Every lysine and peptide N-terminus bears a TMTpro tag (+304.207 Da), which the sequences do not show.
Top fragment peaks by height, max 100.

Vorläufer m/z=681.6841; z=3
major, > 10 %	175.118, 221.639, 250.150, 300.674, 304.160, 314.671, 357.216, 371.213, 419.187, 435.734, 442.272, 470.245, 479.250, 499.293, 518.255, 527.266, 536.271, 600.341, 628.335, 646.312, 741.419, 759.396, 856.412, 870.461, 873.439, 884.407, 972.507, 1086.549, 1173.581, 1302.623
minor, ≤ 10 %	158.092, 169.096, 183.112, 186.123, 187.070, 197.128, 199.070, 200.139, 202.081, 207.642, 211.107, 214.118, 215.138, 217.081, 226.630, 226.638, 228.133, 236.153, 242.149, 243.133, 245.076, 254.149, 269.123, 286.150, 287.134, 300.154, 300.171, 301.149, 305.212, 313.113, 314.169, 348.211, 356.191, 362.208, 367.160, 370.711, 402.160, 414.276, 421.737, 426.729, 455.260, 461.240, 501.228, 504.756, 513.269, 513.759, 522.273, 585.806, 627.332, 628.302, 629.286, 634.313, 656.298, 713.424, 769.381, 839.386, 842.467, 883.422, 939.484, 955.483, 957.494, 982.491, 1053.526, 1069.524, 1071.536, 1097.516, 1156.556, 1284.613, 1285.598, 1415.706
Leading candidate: HGEIESNVNLQVDER
How sure: 99%
Mods: only the fixed ones | Chemical formula: C79[13C]7H140N24[15N]2O31 | Calculated monoisotopic mass: 2042.0353 Da | Error: -2.4 ppm | Explained intensity: 84% | Protein match: Titin (Ttn, A2ASS6) | Residues: 9421-9435 | Taxon: Mus musculus | Order not shown by the fragments: none
Marked peaks:
mz,ion
158.092,y1-NH3
175.118,y1
186.123,int(NV-CO)
187.070,int(GE)
199.070,int(ES-H2O)
200.139,int(NL-CO)
202.081,int(SN)
214.118,int(NV)
215.138,int(EI-CO)
217.081,int(ES)
221.639,b1++
228.133,int(NL)
242.149,int(LQ)
243.133,int(EI)
245.076,int(DE)
250.150,b2++
286.150,y2-H2O
287.134,y2-NH3
300.154,int(GEI)
301.149,int(SNV)
304.160,y2
305.212,cleaved tag
314.671,b3++
356.191,int(NLQ)
362.208,b4-H2O++
371.213,b4++
402.160,y3-NH3
414.276,a1
419.187,y3
426.729,b5-H2O++
435.734,b5++
442.272,b1
455.260,int(VNLQ)
470.245,b6-H2O++
479.250,b6++
499.293,b2
501.228,y4-NH3
518.255,y4
527.266,b7-H2O++
536.271,b7++
585.806,b8++
600.341,a3
628.302,y5-H2O
628.335,b3
629.286,y5-NH3
634.313,b9-NH3++
646.312,y5
713.424,a4
741.419,b4
759.396,y6
842.467,a5
856.412,y7-NH3
870.461,b5
873.439,y7
939.484,b6-H2O
955.483,y8-NH3
957.494,b6
972.507,y8
1053.526,b7-H2O
1069.524,y9-NH3
1071.536,b7
1086.549,y9
1156.556,y10-NH3
1173.581,y10
1284.613,y11-H2O
1285.598,y11-NH3
1302.623,y11
1415.706,y12

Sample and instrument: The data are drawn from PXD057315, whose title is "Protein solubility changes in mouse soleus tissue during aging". The sample was taken from Mus musculus. Experimental condition: run type: fraction series; material: soleus muscle; fraction: 30. The protein sample was treated with trypsin for digestion. Fragmentation was carried out by HCD, with Orbitrap Exploris 480 as the instrument.